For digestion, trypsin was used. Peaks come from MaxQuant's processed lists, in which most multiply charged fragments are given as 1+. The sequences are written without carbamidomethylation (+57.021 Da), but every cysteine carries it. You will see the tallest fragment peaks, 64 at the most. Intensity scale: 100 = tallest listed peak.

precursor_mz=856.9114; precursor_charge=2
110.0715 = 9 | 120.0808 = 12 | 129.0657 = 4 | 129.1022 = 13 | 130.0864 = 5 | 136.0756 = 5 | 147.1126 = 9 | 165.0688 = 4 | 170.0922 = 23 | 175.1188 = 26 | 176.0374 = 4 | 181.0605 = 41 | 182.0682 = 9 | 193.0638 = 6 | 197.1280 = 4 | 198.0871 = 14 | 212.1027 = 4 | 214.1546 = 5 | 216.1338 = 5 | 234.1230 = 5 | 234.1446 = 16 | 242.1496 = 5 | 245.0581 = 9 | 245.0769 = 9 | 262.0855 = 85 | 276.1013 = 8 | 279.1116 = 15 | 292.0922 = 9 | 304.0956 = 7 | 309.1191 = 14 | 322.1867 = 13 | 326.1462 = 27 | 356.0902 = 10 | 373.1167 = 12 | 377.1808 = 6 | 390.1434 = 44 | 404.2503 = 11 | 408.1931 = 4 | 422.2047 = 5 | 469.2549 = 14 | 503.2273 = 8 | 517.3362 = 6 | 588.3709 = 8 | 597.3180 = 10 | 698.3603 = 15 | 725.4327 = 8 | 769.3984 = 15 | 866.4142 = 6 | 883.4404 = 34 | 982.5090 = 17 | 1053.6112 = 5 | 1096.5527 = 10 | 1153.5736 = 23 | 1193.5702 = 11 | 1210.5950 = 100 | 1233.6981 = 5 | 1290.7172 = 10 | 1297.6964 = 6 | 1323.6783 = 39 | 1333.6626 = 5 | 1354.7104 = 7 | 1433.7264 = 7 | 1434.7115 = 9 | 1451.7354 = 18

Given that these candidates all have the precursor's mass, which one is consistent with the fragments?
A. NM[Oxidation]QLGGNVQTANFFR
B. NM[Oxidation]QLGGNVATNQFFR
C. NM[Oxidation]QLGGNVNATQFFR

It's C: NM[Oxidation]QLGGNVNATQFFR. For the b and y ions, the match counts are 13 for A, 14 for B and 16 for C.

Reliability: very high, 99%
What each peak is:
ion	m/z
y1 +R	175.1188
y2 +F	322.1867
y3 +F	469.2549
y4 +Q	597.3180
y5 +T	698.3603
y6 +A	769.3984
y7 +N	883.4404
y8 +V	982.5090
y9 +N	1096.5527
y10 +G	1153.5736
y11 +G	1210.5950
y12 +L	1323.6783
y13 +Q	1451.7354
b2 +NM[Oxidation]	262.0855
b3 +Q	390.1434
b4 +L	503.2273
y7-NH3	866.4142
y11-NH3	1193.5702
y13-H2O	1433.7264
y13-NH3	1434.7115
b2-CH4SO	198.0871
b2-NH3	245.0581
b3-CH4SO	326.1462
b3-NH3	373.1167
internal-QL-CO	214.1546
internal-QL	242.1496
internal-M[Oxidation]Q	276.1013
internal-TQF	377.1808
imm F	120.0808